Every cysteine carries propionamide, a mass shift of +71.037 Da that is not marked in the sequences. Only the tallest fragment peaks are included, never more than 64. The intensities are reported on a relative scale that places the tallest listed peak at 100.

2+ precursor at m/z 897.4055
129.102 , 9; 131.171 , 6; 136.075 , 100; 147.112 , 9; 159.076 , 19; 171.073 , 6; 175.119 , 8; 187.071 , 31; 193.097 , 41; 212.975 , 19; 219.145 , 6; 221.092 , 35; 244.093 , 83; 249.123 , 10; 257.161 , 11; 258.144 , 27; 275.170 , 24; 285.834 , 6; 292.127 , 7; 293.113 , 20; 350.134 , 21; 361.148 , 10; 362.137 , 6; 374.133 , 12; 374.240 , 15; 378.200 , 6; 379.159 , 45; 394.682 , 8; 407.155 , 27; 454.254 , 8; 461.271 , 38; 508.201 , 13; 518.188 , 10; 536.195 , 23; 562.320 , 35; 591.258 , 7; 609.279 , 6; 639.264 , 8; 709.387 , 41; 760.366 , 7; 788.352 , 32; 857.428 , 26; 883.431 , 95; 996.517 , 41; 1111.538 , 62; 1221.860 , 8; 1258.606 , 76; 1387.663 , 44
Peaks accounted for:
129.102  y1-H2O
136.075  Imm-Y
147.112  y1
159.076  a2
187.071  b2
193.097  int(GY-CO)
221.092  int(GY)
244.093  b3
249.123  int(FT)
257.161  y2-H2O
258.144  y2-NH3
275.170  y2
292.127  int(AGY)
293.113  int(YE)
350.134  int(GYE)
374.240  y3
379.159  a4
407.155  b4
461.271  y4
508.201  a5
518.188  b5-H2O
536.195  b5
562.320  y5
709.387  y6
883.431  y7
996.517  y8
1111.538  y9
1258.606  y10
1387.663  y11
Candidate: DAGYEFDICFTSVQK
Estimated probability: 99%
Formula: C80H116N18O27S
Calculated monoisotopic mass: 1792.7978 Da
Mass error: -0.8 ppm
Matched intensity: 84%
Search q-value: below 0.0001

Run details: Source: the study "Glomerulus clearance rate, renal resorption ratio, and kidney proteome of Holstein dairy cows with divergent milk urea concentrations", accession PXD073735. organism=Bos taurus. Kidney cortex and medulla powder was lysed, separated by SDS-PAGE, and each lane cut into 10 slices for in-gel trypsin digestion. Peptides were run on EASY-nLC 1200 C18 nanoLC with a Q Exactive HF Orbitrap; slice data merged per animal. Experimental condition: strain: German Holstein; material: kidney cortex and medulla; medium: total mixed ration, 15% crude protein. Proteolysis was carried out with trypsin. Mass spectrometer used: Q Exactive HF.